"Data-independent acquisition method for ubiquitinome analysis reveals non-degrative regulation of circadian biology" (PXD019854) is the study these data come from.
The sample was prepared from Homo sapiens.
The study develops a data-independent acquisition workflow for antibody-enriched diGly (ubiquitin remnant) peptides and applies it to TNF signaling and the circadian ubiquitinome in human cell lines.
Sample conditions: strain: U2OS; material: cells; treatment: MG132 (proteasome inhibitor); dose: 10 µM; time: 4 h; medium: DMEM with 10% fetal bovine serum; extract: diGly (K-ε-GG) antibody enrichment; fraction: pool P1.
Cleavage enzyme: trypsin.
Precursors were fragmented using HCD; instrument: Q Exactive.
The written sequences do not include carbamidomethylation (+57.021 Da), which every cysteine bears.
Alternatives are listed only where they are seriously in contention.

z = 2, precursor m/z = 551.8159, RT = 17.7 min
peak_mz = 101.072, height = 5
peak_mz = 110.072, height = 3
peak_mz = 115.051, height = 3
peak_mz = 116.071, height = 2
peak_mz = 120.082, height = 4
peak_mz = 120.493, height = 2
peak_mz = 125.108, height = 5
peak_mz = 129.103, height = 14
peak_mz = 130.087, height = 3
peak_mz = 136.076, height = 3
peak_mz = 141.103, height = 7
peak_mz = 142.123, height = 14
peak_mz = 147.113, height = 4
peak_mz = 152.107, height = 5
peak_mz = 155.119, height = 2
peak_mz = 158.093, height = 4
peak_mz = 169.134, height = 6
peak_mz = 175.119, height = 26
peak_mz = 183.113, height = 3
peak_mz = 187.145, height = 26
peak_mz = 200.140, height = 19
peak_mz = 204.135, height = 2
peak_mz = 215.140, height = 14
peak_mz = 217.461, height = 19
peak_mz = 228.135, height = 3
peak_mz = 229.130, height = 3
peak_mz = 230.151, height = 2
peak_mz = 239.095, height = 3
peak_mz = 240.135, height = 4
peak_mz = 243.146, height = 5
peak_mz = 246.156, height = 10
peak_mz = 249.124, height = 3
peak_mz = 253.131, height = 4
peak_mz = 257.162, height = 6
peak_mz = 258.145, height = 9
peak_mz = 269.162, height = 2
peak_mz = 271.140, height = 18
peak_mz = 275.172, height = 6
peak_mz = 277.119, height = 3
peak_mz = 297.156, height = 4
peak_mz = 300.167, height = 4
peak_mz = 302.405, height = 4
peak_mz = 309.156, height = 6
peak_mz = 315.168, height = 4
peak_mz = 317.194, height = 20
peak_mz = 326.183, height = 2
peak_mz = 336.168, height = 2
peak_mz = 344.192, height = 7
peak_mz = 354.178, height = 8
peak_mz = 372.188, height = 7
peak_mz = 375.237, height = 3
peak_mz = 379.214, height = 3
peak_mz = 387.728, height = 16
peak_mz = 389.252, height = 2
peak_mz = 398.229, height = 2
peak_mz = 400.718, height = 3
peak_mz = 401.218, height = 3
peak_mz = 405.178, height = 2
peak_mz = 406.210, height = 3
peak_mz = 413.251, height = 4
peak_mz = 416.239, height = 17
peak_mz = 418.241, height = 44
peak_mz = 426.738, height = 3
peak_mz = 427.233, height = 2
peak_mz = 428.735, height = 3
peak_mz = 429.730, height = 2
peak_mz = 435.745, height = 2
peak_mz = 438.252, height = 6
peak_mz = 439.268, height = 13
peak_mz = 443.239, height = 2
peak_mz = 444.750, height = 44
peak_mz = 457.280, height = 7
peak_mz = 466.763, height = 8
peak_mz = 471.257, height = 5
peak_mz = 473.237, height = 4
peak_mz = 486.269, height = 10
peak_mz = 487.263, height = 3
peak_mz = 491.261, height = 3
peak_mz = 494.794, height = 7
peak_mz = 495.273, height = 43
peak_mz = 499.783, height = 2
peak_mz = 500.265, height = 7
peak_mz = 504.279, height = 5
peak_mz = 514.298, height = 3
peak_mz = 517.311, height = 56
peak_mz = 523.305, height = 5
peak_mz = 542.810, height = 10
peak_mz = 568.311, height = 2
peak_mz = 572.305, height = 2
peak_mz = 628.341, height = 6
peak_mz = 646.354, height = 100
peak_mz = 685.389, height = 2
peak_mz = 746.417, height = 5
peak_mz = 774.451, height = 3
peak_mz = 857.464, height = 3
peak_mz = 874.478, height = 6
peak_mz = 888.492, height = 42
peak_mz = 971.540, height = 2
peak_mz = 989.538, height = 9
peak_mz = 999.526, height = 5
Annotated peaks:
- 175.119: y(1)
- 246.156: y(2)
- 317.194: y(3)
- 418.241: y(4)
- 517.311: y(5)
- 646.354: y(6)
- 888.492: y(7)
- 444.750: y(7)++
- 989.538: y(8)
- 495.273: y(8)++
- 215.140: b(2)
- 457.280: b(3)
- 685.389: b(5)
- 158.093: y(1)-NH3
- 229.130: y(2)-NH3
- 300.167: y(3)-NH3
- 401.218: y(4)-NH3
- 628.341: y(6)-H2O
- 315.168: y(6)-NH3++
- 435.745: y(7)-H2O++
- 486.269: y(8)-H2O++
- 439.268: b(3)-H2O
- 568.311: b(4)-H2O
- 187.145: a(2)
- 542.810: precursor-H2O++
- 326.183: internal-TK(gg)-H2O
- 344.192: internal-TK(gg)
- 354.178: internal-K(gg)E-H2O
- 372.188: internal-K(gg)E
- 471.257: internal-K(gg)EV
- 473.237: internal-TK(gg)E
- 572.305: internal-TK(gg)EV
Hits:
  LTK(gg)EVTAAR 0.99
Modified residues: a diglycine remnant of ubiquitin on K3; Formula: C46H83N15O16; Theoretical neutral mass: 1101.6142 Da; Matched intensity: 61%; Bonds covered: 8 of 8; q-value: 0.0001; Protein match: Pre-mRNA-processing factor 19 (PRPF19, Q9UMS4); Species: Homo sapiens; Neutral mass: 1101.617 Da